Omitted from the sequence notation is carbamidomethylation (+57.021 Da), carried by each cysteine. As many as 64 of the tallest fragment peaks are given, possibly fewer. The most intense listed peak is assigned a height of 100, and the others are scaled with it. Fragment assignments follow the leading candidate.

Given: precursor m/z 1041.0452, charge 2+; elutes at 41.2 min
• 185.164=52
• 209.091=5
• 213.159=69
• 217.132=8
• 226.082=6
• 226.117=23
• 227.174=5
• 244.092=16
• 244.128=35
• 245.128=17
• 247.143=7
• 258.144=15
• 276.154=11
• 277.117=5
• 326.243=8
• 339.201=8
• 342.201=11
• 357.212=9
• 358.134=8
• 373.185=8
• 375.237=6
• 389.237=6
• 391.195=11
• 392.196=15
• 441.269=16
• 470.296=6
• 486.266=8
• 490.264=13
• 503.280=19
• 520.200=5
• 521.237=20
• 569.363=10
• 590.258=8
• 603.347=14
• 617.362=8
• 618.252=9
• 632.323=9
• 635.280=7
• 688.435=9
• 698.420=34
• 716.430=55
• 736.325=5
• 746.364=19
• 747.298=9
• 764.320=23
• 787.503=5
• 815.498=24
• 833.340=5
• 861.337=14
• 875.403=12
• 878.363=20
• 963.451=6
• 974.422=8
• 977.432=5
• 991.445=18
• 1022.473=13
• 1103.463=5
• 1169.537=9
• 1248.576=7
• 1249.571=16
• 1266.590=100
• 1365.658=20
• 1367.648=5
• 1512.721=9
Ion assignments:
- 276.154: y2 +EK
- 389.237: y3 +I
- 503.280: y4 +N
- 632.323: y5 +E
- 746.364: y6 +N
- 875.403: y7 +E
- 1022.473: y8 +F
- 1169.537: y9 +F
- 1266.590: y10 +P
- 1365.658: y11 +V
- 1512.721: y12 +F
- 213.159: b2 +VL
- 326.243: b3 +I
- 441.269: b4 +D
- 569.363: b5 +K
- 716.430: b6 +F
- 815.498: b7 +V
- 258.144: y2-H2O
- 1248.576: y10-H2O
- 1249.571: y10-NH3
- 698.420: b6-H2O
- 185.164: a2
- 688.435: a6
- 787.503: a7
- 217.132: internal-PF-CO
- 226.082: internal-EN-H2O
- 227.174: internal-LI
- 244.092: internal-EN
- 244.128: internal-DK
- 245.128: internal-PF
- 247.143: internal-FV
- 277.117: internal-FE
- 342.201: internal-LID
- 357.212: internal-IDK
- 358.134: internal-NEN
- 375.237: internal-KFV
- 391.195: internal-DKF
- 392.196: internal-PFF
- 470.296: internal-LIDK
- 490.264: internal-DKFV
- 520.200: internal-FENE
- 521.237: internal-PFFE
- 635.280: internal-PFFEN
- 764.320: internal-PFFENE
Proposed peptide: VLIDKFVPFFENENIEK
Est. probability: 99%
Modified residues: none
Elemental formula: C99H149N21O28
Share of listed intensity explained: 80%
Protein: DNA polymerase I (polA, A5FJH6)
Position in protein: 419-435
Residues the ladder does not order: V1-L2, E16-K17

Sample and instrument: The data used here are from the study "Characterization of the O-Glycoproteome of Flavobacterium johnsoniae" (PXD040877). The sample derives from Flavobacterium johnsoniae UW101. Sample details: strain: UW101; material: soluble fraction; extract: SDS-PAGE gel bands, trypsin digest. Digestion: trypsin. Instrument of acquisition: Orbitrap Fusion Lumos.